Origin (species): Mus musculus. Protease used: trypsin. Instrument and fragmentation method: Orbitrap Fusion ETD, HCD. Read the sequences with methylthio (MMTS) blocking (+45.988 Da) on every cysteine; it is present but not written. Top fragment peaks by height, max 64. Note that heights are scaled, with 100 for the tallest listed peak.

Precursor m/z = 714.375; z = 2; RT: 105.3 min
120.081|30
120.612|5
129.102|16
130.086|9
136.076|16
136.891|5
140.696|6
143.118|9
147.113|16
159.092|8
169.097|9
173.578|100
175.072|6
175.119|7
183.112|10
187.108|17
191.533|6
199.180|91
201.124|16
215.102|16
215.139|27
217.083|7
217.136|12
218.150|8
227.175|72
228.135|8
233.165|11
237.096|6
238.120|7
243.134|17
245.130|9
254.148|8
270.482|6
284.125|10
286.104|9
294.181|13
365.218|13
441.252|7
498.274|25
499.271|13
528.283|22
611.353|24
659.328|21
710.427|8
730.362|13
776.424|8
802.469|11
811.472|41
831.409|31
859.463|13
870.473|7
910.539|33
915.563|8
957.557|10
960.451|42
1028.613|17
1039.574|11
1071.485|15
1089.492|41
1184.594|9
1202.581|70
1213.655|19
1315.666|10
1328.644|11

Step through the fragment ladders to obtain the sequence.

The precursor appears at m/z 714.375 with charge 2+; its neutral mass is 1426.735 Da.

For the y series, read from the C-terminus and start from water plus a proton (19.018):
y1 147.113: +128.095 = K
y2 294.181: +147.068 = F
y3 441.252: +147.071 = F
y4 498.274: +57.022 = G
y5 611.353: +113.079 = L/I
y6 710.427: +99.074 = V
y7 811.472: +101.045 = T
y8 910.539: +99.067 = V
y9 1039.574: +129.035 = E
y11 1213.655: +174.081 = a mass that would fit S + S
From: last y ion; to: whole peptide (MH+); difference: 214.09 = a mass that would fit D + V

Partial sequence: [214.09 Da][174.081 Da]EVTVLGFFK. L = Leu or Ile.

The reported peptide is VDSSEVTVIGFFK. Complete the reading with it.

VD weighs 214.095, for the gap of 214.09.
SS weighs 174.064, for the gap of 174.081.
Its calculated mass is 1426.734 Da, and the precursor gives 1426.735.

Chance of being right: 0.99
Matched peaks:
147.113,y1
294.181,y2
441.252,y3
498.274,y4
611.353,y5
710.427,y6
811.472,y7
910.539,y8
1039.574,y9
1213.655,y11
215.102,b2
129.102,y1-H2O
130.086,y1-NH3
284.125,b3-H2O
187.108,a2
120.081,F immonium